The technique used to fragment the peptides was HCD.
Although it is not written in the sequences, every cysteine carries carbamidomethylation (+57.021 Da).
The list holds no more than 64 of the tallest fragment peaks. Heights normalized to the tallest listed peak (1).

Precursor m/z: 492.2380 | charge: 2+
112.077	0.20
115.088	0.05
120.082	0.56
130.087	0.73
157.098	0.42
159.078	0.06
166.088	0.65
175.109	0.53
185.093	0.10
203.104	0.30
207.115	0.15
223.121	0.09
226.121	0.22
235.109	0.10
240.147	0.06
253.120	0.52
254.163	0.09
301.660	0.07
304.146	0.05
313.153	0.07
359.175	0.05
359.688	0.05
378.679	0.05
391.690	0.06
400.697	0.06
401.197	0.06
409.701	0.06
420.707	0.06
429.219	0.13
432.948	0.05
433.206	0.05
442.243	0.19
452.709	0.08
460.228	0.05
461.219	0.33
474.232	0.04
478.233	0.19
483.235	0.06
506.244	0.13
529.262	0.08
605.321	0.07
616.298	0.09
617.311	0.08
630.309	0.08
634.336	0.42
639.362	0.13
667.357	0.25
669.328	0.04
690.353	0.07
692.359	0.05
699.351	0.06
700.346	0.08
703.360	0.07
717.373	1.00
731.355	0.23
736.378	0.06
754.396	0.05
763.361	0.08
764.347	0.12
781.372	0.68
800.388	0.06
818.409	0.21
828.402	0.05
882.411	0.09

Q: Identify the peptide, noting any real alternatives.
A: TTM(+15.99)RPQSF
Estimated confidence: confident
Also possible: nothing close

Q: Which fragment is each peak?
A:
120.082,imm. F
166.088,y1
175.109,a2
185.093,b2-H2O
203.104,b2
226.121,PQ internal
235.109,y2-H2O
253.120,y2
254.163,RP internal
304.146,M(+15.99)R internal
313.153,PQS internal
400.697,b7-H2O^2
401.197,M(+15.99)RP internal
409.701,b7^2
433.206,y7-NH3^2
442.243,b4-CH4SO
478.233,y4
483.235,p-H2O^2
506.244,b4
529.262,M(+15.99)RPQ internal
617.311,y5-NH3
634.336,y5
667.357,b6-CH4SO
703.360,a6
717.373,y6-CH4SO
731.355,b6
754.396,b7-CH4SO
763.361,y6-H2O
764.347,y6-NH3
781.372,y6

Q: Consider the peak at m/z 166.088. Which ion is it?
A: At m/z 166.088 the ion is y1, which denotes the last residue (F), charge 1+.

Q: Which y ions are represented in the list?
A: y1, y2, y4, y5 and y6.

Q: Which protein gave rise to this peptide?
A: S-methyl-5'-thioadenosine phosphorylase (MTAP, Q13126), residues 117 to 124.